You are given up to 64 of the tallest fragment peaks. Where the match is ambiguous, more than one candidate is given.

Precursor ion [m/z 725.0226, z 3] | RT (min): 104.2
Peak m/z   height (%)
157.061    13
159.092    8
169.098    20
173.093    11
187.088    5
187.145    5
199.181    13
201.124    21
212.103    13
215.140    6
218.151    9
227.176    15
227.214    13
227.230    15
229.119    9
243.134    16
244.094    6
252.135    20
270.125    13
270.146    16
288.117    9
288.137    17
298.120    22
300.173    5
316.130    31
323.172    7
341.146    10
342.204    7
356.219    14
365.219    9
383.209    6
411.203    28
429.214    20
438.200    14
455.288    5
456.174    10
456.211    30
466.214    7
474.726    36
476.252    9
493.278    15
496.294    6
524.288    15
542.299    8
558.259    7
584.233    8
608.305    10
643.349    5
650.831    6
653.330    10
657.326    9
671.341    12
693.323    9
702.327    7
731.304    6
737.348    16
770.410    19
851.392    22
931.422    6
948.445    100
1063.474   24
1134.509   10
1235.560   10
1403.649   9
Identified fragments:
y2: 218.15
y3: 365.22
y4: 493.28
y5: 608.31
y6: 737.35
y7: 851.39
y8: 948.45
y8²⁺: 474.73
y9: 1063.47
y10: 1134.51
y11: 1235.56
y13: 1403.65
y13²⁺: 702.33
b2: 316.13
b3: 429.21
b4: 542.30
b5: 671.34
b6: 770.41
y2-NH3: 201.12
y4-NH3: 476.25
y8-NH3: 931.42
y8-NH3²⁺: 466.21
y13-H2O²⁺: 693.32
b2-H2O: 298.12
b3-H2O: 411.20
b4-H2O: 524.29
b5-H2O: 653.33
a2: 288.14
a5: 643.35
internal PA: 169.10
internal AT: 173.09
internal LI-CO: 199.18
internal PN: 212.10
internal IE-CO: 215.14
internal LI: 227.18
internal EV: 229.12
internal IE: 243.13
internal NE: 244.09
internal PAT-H2O: 252.14
internal PAT: 270.15
internal TAD: 288.12
internal WL: 300.17
internal PNE: 341.15
internal IEV: 342.20
internal LIE: 356.22
internal LIEV: 455.29
internal DPNE: 456.17
internal PATAD: 456.21
internal PNEDQ: 584.23
internal PNEDQF: 731.30
immonium W: 159.09
Possible sequences:
  EWLIEVPATADPNEDQFAK (0.99)
Mods: none
Calculated mass: 2172.0375 Da
Cleavages seen: 15 of 18
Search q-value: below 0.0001
Order not fixed by the main ion series: E1-W2, P7-A8, A18-K19

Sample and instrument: Sample species: Danio rerio. Proteins were proteolysed with trypsin. Fragmentation was done with HCD.